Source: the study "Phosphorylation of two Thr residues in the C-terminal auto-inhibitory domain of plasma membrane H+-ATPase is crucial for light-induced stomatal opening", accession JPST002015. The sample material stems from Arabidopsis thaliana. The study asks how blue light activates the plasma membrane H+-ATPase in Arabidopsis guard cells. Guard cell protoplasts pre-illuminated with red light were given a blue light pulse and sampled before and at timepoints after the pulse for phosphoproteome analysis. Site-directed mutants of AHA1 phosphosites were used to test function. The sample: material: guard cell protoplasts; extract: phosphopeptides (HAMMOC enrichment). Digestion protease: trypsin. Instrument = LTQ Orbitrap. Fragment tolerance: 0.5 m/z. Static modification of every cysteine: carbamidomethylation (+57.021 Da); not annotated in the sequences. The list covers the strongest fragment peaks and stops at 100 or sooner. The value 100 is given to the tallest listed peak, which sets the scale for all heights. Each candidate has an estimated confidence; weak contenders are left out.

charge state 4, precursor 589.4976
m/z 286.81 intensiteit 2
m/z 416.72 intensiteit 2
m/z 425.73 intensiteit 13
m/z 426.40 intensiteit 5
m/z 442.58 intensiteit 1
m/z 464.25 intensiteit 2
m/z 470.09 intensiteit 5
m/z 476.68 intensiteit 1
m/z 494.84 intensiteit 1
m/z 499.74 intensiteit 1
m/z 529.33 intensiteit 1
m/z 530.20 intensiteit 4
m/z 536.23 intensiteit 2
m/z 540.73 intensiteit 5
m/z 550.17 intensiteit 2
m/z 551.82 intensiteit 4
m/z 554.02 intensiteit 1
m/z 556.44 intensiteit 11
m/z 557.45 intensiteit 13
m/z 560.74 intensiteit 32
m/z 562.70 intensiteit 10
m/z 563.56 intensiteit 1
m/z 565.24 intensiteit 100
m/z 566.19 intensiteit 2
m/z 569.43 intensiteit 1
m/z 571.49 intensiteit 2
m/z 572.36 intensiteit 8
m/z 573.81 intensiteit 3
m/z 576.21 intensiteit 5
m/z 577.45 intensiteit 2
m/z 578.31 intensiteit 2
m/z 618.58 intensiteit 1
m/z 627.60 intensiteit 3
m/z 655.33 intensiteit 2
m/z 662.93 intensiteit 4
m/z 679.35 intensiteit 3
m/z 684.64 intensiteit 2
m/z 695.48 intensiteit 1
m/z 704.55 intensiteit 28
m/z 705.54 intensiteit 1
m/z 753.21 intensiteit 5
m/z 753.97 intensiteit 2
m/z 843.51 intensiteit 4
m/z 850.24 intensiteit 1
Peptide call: HSHHHSSSTPSAAT[+79.9663]PT[+79.9663]PTAGAR
Assignment confidence: uncertain, 55%
Also possible: HSHHHSSSTPS[+79.9663]AATPT[+79.9663]PTAGAR (outside chance, 15%); anything else (outside chance, 30%)
Measured neutral mass: 2353.961 Da
Fragment assignments for the leading candidate:
ion	m/z
y6^2	286.81
y8^2	425.73
y10^2	551.82
b16-H3PO4^3	562.70
precursor-H3PO4^4	565.24
y6	572.36
y7-H3PO4	655.33
b13^2	662.93
y13^2	679.35
b14-H3PO4^2	704.55
b16-H3PO4^2	843.51